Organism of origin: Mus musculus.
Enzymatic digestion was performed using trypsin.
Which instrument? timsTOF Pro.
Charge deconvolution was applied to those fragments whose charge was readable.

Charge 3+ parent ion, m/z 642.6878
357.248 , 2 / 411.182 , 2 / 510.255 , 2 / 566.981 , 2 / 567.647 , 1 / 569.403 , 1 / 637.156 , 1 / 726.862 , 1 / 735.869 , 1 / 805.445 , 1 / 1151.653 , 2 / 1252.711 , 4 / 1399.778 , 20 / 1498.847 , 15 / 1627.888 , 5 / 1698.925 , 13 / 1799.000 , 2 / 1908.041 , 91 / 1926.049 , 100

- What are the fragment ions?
  357.248 is y3 | 569.403 is y5 | 1151.653 is y10 | 1252.711 is y11 | 1399.778 is y12 | 1498.847 is y13 | 1627.888 is y14 | 1698.925 is y15 | 566.981 is y15^3 | 735.869 is b13^2 | 805.445 is y14-H2O^2 | 411.182 is b4-NH3 | 510.255 is b5-NH3 | 726.862 is b13-H2O^2 | 1926.049 is parent

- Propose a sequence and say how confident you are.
  QVAEVFTGHMGK(lac)LVPLK
Confidence: 90%